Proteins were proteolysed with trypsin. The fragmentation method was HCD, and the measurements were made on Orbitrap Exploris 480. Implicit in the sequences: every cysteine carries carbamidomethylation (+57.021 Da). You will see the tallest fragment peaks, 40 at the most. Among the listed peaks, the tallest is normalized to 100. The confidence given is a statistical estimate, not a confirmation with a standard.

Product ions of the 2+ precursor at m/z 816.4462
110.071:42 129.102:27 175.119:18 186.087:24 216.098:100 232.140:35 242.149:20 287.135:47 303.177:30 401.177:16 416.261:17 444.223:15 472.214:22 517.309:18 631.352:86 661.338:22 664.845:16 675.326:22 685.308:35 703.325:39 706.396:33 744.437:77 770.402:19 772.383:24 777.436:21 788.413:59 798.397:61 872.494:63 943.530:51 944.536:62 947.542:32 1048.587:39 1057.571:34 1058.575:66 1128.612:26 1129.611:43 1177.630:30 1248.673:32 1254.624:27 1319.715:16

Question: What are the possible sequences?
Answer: AAVAAAETGLAPTHPVR
Confidence: 99%
Also possible: none close

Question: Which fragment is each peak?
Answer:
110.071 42 H immonium
129.102 27 none
175.119 18 y1
186.087 24 none
216.098 100 none
232.140 35 none
242.149 20 b3
287.135 47 none
303.177 30 none
401.177 16 none
416.261 17 none
444.223 15 none
472.214 22 none
517.309 18 none
631.352 86 none
661.338 22 none
664.845 16 none
675.326 22 none
685.308 35 none
703.325 39 none
706.396 33 y6
744.437 77 none
770.402 19 none
772.383 24 none
777.436 21 y7
788.413 59 none
798.397 61 none
872.494 63 none
943.530 51 none
944.536 62 none
947.542 32 y9
1048.587 39 y10
1057.571 34 none
1058.575 66 none
1128.612 26 none
1129.611 43 none
1177.630 30 y11
1248.673 32 y12
1254.624 27 none
1319.715 16 y13

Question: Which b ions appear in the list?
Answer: b3.